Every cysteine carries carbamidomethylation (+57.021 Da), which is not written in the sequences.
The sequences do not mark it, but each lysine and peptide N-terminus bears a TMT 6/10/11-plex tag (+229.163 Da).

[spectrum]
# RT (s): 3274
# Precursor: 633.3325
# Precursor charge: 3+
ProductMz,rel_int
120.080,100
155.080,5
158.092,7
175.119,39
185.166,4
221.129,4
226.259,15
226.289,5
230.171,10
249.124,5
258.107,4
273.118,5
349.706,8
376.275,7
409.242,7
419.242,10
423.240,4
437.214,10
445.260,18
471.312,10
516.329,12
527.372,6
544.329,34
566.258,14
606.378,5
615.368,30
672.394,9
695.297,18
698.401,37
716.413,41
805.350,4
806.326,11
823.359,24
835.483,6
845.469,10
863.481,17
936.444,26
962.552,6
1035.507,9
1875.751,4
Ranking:
  SAGVATFVIQEEFDR: 80%
  SAGVATFVLQEEFDR: 15%
Neutral mass: 1896.976 Da
Peak identities, taking the likeliest candidate: 120.080 = immonium F; 158.092 = y(1)-NH3+; 175.119 = y(1)+; 221.129 = TF-CO internal; 230.171 = cleaved tag; 249.124 = TF internal; 258.107 = QE internal; 273.118 = y(2)-NH3+; 437.214 = y(3)+; 445.260 = b(3)+; 544.329 = b(4)+; 566.258 = y(4)+; 615.368 = b(5)+; 695.297 = y(5)+; 698.401 = b(6)-H2O+; 716.413 = b(6)+; 805.350 = y(6)-H2O+; 806.326 = y(6)-NH3+; 823.359 = y(6)+; 835.483 = a(7)+; 845.469 = b(7)-H2O+; 863.481 = b(7)+; 936.444 = y(7)+; 962.552 = b(8)+; 1035.507 = y(8)+

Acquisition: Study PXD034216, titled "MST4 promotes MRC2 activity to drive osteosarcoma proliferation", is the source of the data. The specimen is from Homo sapiens. The sample: strain: SaOS-2; material: osteosarcoma cells; tmt mix: MST4 overexpression and empty vector control, three replicates each. Enzymatic digestion was performed using trypsin. Instrument and fragmentation method: Orbitrap Fusion, HCD.